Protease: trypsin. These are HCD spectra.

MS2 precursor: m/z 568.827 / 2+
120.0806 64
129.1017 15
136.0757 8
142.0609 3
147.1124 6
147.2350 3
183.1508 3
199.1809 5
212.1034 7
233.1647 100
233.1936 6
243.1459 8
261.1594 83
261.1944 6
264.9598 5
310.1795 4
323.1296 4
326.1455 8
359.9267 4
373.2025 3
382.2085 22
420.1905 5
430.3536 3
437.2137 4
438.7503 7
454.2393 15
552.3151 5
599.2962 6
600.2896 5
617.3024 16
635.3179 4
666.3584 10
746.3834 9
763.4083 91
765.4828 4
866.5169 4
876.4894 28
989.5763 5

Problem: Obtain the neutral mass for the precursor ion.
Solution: 1135.639 Da [(m/z − 1.00728) × 2].

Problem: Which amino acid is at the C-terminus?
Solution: It is lysine (K).

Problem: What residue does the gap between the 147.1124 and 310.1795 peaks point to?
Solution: Gap 163.0671: tyrosine (Y), residue mass 163.0633.

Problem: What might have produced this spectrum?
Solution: FLLPNNKYK
Probability correct: 99%
Competing matches: n/a

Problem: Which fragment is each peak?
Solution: [(233.1647, "a2"), (763.4083, "y6"), (261.1594, "b2"), (120.0806, "immonium F"), (876.4894, "y7"), (382.2085, "y6^2"), (617.3024, "int. PNNKY"), (129.1017, "y1-H2O"), (454.2393, "int. PNNK"), (666.3584, "y5"), (746.3834, "y6-NH3"), (136.0757, "immonium Y"), (326.1455, "int. PNN"), (243.1459, "b2-H2O"), (438.7503, "y7^2"), (212.1034, "int. PN"), (147.1124, "y1"), (552.3151, "y4"), (989.5763, "y8"), (310.1795, "y2")]

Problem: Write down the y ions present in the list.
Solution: y1, y2, y4, y5, y6, y7 and y8.